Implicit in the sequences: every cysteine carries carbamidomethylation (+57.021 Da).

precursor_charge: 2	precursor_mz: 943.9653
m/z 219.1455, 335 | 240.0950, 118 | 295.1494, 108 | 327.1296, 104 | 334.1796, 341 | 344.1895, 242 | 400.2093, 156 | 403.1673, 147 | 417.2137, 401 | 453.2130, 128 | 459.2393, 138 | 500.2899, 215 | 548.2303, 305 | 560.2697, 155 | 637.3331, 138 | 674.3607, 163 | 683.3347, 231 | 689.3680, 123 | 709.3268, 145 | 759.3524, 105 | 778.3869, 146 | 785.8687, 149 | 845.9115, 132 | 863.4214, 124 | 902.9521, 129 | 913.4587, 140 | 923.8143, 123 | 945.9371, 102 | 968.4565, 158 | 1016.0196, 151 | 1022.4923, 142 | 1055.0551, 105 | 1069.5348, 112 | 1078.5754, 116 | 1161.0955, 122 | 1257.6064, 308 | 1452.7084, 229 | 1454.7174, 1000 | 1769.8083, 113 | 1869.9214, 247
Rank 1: FVSTPVFSYDAISYYK
Confidence: 70%
Alternatives: something else (30%)
Observed mass: 1885.916 Da
Peak annotations: 560.2697 [y4]; 1022.4923 [y8]; 1452.7084 [y12]; 334.1796 [b3]; 417.2137 [b4-18]; 219.1455 [a2]

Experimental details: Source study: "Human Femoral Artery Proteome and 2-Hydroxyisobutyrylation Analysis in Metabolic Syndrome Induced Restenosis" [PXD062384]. The sample was sourced from Homo sapiens. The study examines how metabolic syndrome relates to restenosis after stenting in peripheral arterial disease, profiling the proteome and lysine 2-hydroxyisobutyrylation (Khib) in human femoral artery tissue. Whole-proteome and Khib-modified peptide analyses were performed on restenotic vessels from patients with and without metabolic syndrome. Digestion enzyme: trypsin. The mass spectrometer used for acquisition was timsTOF Pro. The software merged each recognised isotope cluster into one peak at charge 1.